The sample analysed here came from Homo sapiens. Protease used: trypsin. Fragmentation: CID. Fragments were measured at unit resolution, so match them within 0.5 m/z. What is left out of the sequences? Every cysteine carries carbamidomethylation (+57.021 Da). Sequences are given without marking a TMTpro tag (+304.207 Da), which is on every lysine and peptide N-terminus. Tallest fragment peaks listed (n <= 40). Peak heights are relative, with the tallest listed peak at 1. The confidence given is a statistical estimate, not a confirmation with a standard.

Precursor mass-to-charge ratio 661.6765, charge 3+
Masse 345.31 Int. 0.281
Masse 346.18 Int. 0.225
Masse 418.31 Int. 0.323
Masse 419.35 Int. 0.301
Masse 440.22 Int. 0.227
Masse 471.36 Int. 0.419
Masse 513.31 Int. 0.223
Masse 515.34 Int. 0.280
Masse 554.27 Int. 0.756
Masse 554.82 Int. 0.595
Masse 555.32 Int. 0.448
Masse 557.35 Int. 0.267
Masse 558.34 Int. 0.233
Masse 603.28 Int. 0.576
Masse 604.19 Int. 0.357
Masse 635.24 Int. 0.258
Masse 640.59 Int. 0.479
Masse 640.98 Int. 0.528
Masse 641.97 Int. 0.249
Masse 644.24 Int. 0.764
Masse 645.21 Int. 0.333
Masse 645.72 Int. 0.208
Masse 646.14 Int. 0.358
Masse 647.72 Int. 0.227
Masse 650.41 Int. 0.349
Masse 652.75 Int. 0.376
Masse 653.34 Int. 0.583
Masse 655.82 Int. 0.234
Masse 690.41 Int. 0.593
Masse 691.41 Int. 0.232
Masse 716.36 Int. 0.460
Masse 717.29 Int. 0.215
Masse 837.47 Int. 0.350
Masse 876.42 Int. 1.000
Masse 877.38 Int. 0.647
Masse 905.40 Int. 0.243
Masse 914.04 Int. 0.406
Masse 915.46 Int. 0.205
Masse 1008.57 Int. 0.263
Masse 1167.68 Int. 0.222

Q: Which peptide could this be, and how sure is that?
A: LGTGGFGNVCLYQHR, probability 99%

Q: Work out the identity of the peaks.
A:
418.31: b(1)
440.22: y(3)
554.27: b(9)++
603.28: y(4)
647.72: y(10)++
655.82: parent-H2O+++
690.41: b(5)
691.41: b(5) isotope
716.36: y(5)
717.29: y(5) isotope
837.47: b(6)
876.42: y(6)
877.38: y(6) isotope
905.40: b(14)++
1008.57: b(8)

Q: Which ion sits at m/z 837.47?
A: m/z 837.47 is b(6): the first 6 residues (LGTGGF), charge 1+.

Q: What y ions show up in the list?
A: y3, y4, y5, y6 and y10.

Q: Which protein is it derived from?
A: Inhibitor of nuclear factor kappa-B kinase subunit alpha (CHUK, O15111), residues 21 to 35.

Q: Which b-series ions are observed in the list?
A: b1, b5, b6, b8, b9 and b14.